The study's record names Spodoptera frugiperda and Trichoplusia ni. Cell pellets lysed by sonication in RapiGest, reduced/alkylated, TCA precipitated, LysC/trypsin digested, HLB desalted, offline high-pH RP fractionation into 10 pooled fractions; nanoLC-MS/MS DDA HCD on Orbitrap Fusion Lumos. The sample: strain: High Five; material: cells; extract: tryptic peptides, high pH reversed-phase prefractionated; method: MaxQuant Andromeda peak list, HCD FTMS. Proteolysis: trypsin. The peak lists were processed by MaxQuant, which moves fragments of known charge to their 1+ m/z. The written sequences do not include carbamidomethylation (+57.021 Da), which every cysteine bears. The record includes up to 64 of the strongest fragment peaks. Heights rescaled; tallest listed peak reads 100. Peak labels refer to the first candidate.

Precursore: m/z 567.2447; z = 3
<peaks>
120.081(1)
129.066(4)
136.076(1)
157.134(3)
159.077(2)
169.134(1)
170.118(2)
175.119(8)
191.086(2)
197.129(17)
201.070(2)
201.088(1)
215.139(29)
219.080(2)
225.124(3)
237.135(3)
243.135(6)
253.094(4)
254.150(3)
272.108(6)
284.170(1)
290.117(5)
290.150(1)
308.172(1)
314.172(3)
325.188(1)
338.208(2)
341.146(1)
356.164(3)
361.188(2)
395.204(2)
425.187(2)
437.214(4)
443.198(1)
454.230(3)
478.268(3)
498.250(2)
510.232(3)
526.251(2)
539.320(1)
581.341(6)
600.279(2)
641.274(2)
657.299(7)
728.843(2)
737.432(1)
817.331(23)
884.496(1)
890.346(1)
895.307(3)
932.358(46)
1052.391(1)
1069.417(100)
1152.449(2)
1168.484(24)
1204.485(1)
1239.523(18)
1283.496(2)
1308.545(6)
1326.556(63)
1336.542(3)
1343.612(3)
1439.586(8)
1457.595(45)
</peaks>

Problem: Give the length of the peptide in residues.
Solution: 14 amino acid residues.

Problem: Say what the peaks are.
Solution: 175.119 is y1, 290.150 is y2, 437.214 is y3, 600.279 is y4, 657.299 is y5, 817.331 is y6, 932.358 is y7, 1069.417 is y8, 1168.484 is y9, 1239.523 is y10, 1326.556 is y11, 1457.595 is y12, 243.135 is b2, 1052.391 is y8-NH3, 1308.545 is y11-H2O, 1439.586 is y12-H2O, 225.124 is b2-H2O, 356.164 is b3-H2O, 443.198 is b4-H2O, 215.139 is a2, 159.077 is SA internal, 191.086 is MS-CO internal, 201.070 is MS-H2O internal, 219.080 is MS internal, 237.135 is VH internal, 253.094 is HD internal, 272.108 is MSA-H2O internal, 290.117 is MSA internal, 308.172 is AVH internal, 395.204 is SAVH internal, 120.081 is immonium F, 136.076 is immonium Y

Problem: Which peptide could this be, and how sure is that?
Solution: EIMSAVHDCGYFDR
Confidence in the match: 99%
Alternatives: n/a